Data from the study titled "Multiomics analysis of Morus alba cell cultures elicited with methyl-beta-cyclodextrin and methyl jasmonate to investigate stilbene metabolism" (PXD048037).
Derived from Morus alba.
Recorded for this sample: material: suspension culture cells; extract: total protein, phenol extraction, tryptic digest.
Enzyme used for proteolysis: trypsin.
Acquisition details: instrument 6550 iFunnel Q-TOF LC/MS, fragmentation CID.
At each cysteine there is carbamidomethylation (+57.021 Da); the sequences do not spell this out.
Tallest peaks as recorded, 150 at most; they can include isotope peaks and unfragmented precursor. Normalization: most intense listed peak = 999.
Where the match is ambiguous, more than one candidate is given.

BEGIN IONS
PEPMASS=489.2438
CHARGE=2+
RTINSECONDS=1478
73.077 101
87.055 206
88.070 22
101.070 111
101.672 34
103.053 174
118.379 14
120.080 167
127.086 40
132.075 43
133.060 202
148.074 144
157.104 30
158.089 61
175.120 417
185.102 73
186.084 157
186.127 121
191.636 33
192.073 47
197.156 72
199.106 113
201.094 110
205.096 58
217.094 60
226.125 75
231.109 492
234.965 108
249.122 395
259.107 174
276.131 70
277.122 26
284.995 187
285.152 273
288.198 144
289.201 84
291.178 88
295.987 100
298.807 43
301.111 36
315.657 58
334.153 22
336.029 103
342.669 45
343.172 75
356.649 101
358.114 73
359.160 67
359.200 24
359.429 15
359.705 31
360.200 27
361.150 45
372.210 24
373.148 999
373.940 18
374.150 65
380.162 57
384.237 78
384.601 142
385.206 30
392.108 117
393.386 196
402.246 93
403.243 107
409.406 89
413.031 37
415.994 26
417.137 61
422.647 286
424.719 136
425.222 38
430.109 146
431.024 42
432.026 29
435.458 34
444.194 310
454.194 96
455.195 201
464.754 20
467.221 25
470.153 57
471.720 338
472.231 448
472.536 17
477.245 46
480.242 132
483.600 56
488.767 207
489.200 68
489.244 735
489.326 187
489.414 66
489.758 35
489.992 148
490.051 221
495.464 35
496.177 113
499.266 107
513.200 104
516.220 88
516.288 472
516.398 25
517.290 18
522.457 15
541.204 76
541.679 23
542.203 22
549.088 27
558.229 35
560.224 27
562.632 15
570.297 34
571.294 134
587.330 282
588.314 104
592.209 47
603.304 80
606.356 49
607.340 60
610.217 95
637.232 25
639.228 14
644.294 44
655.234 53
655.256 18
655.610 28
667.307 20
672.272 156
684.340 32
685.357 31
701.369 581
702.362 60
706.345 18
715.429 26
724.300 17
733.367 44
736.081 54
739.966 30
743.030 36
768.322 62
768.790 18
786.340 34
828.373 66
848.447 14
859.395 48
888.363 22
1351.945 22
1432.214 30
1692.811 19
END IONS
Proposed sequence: EFNANNIR
Estimated confidence: 99%
Modifications: none
Molecular formula: C41H64N14O14
Monoisotopic mass: 976.4726 Da
Matched intensity: 38%
Bonds covered: 7 of 7
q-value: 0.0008
Protein: Phospho-2-dehydro-3-deoxyheptonate aldolase (L484_012737, W9RWI1)
Neutral mass: 976.473 Da
Residues whose order the peaks leave open: none
Peak annotations: {"87.055": "immonium N", "120.080": "immonium F", "158.089": "y1-17", "175.120": "y1", "249.122": "a2", "259.107": "b2-18", "277.122": "b2", "288.198": "y2", "342.669": "y6-17^2+", "373.148": "b3-18", "374.150": "b3-18 M+1", "384.237": "y3-18", "402.246": "y3", "424.719": "y7^2+", "425.222": "y7^2+ M+1", "444.194": "b4-18", "480.242": "p-18^2+", "489.244": "p^2+", "499.266": "y4-17", "516.288": "y4", "517.290": "y4 M+1", "558.229": "b5-18", "570.297": "y5-17", "587.330": "y5", "672.272": "b6-18", "684.340": "y6-17", "701.369": "y6", "786.340": "b7-17", "848.447": "y7"}